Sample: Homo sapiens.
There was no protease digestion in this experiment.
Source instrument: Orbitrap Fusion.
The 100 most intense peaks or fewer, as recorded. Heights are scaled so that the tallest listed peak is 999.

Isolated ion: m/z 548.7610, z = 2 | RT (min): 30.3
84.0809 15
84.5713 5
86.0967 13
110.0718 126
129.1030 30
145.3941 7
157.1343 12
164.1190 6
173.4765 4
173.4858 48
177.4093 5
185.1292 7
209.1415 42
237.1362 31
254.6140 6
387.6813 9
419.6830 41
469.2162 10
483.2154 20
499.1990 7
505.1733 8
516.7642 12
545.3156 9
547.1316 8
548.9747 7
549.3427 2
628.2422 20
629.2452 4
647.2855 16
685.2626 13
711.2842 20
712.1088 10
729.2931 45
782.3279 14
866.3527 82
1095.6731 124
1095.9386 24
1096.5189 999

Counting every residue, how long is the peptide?
Residue count: 9.

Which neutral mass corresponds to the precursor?
Subtract 1.00728 from the m/z and multiply the result by 2: 1095.507 Da.

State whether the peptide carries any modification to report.
Yes, report oxidation on M3.

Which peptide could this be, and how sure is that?
#1 HVM(+15.99)DETHVI 99%

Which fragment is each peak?
237.1362 is b2 +HV, 499.1990 is b4 +M(+15.99)D, 628.2422 is b5 +E, 729.2931 is b6 +T, 866.3527 is b7 +H, 483.2154 is b8^2 +V, 711.2842 is b6-18, 209.1415 is a2, 516.7642 is precursor-64^2, 1096.5189 is precursor, 86.0967 is imm(L/I), 110.0718 is imm(H), 629.2452 is b5 isotope